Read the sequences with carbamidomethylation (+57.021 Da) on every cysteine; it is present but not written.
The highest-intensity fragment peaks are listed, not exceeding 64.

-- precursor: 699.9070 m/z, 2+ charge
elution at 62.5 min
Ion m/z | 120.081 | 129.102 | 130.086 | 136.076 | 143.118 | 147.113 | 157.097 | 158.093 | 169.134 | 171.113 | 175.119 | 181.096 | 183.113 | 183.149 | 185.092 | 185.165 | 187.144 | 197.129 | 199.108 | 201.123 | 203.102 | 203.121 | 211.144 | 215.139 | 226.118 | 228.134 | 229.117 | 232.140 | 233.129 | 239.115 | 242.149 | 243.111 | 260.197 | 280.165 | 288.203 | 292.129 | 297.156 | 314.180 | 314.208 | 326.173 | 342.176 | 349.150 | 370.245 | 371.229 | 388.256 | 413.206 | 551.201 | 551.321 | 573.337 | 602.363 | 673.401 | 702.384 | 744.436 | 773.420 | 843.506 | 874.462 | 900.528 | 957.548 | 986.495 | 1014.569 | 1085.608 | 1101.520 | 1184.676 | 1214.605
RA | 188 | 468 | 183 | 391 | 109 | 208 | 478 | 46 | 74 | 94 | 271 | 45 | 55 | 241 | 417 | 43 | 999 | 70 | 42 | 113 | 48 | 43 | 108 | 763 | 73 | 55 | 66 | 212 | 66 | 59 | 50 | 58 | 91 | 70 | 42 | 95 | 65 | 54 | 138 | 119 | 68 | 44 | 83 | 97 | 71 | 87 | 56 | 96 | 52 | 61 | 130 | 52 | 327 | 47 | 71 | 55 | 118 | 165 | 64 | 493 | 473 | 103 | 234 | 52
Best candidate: TIVAGGGVAANSLLR
ID confidence: 99%
Close rivals: nothing close
PTMs: none; Chemical formula: C60H107N19O19; Precursor error: +0.3 ppm; Matched intensity: 59%; Backbone bonds with an ion: 11 of 14; Source protein: tRNA N6-adenosine threonylcarbamoyltransferase (tsaD, Q73JV7); Species: Treponema denticola
Annotated peaks:
| m/z | ion |
|---|---|
| 129.102 | int. GV-CO |
| 143.118 | int. VA-CO |
| 157.097 | int. GV |
| 158.093 | y1-NH3 |
| 171.113 | int. VA |
| 175.119 | y1 |
| 183.113 | int. SL-H2O |
| 187.144 | a2 |
| 197.129 | b2-H2O |
| 201.123 | int. SL |
| 215.139 | b2 |
| 228.134 | int. VAG |
| 242.149 | int. VAA |
| 243.111 | int. AGGG |
| 288.203 | y2 |
| 314.208 | b3 |
| 602.363 | y5 |
| 673.401 | y6 |
| 744.436 | y7 |
| 843.506 | y8 |
| 900.528 | y9 |
| 957.548 | y10 |
| 1014.569 | y11 |
| 1085.608 | y12 |
| 1184.676 | y13 |

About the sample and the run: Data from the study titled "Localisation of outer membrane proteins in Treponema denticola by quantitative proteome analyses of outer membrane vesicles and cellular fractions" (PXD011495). Organism: Treponema denticola ATCC 35405. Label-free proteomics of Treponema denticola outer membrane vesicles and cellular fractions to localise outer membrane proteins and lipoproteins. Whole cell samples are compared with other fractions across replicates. The sample: strain: ATCC 35405. Proteolysis: trypsin. MS instrument: Q Exactive.